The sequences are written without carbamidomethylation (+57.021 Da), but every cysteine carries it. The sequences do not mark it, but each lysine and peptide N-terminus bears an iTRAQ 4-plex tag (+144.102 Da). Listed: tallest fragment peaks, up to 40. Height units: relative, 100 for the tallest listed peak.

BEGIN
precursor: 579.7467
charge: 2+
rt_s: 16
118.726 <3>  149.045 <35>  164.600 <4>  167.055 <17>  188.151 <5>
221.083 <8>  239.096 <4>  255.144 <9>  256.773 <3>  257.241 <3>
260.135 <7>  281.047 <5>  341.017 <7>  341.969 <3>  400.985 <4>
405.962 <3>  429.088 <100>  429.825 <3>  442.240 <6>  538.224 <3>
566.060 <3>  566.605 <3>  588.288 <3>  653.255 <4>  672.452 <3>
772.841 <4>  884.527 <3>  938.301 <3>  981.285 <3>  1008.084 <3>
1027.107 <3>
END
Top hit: DYDDM(+15.99)SPR
Assignment confidence: 0.90
Also possible: none in contention
Mods: oxidation on M5
Elemental formula: C44[13C]3H71N12[15N]O19S
Monoisotopic mass: 1157.4781 Da
Error: +0.7 ppm
Matched intensity: 11%
Cleavages seen: 3 of 7
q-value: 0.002
Taxon: Homo sapiens
Observed mass: 1157.479 Da
Order not shown by the fragments: Y2-D3, M5-R8
Interpreted peaks: y(2)-NH3 255.144, b(1) 260.135, y(4)-CH4SO 442.240, b(3) 538.224, b(4) 653.255

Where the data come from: The sample is from Homo sapiens. Quantitative phosphoproteomics comparing a metastatic clone of the colorectal cancer cell line HCT116 with its non-metastatic parent clone. enzyme=trypsin. MS/MS acquired on LTQ Orbitrap Velos.